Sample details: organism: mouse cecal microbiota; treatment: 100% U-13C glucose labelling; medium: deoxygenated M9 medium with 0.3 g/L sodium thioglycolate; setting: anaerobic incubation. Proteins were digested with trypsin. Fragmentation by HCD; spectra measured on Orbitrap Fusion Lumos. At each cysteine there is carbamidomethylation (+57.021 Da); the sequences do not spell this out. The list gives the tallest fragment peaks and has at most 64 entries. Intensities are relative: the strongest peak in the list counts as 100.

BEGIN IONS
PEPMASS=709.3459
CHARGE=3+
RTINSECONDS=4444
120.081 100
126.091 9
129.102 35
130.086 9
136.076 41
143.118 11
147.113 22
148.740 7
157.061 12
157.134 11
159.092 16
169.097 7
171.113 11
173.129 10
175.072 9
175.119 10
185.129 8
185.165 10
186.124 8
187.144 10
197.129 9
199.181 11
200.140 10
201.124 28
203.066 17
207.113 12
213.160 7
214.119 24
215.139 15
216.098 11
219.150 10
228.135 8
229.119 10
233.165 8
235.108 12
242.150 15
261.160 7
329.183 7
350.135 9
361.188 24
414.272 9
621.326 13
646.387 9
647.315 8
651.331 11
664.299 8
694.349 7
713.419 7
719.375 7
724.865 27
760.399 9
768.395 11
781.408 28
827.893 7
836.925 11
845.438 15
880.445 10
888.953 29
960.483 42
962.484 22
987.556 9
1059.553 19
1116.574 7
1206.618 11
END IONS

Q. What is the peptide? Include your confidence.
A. SDFSQLFANGYKFPETFK, 0.99

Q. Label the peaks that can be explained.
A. 120.081 is immonium F; 129.102 is y1-H2O; 130.086 is y1-NH3; 136.076 is immonium Y; 147.113 is y1; 175.072 is a2; 203.066 is b2; 207.113 is int. FS-CO; 216.098 is int. SQ; 233.165 is int. LF-CO; 235.108 is int. FS; 242.150 is int. QL; 261.160 is int. LF; 329.183 is int. SQL; 350.135 is b3; 621.326 is y5; 651.331 is y11++; 724.865 is y12++; 768.395 is y6; 781.408 is y13++; 836.925 is y14-NH3++; 845.438 is y14++; 880.445 is y15-NH3++; 888.953 is y15++; 962.484 is y16++; 1059.553 is y8; 1116.574 is y9

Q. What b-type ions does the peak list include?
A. b2 and b3.

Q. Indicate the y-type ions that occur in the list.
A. y1, y5, y6, y8, y9, y11, y12, y13, y14, y15 and y16.

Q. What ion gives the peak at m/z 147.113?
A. m/z 147.113 = y1; the last residue (K), charge 1+.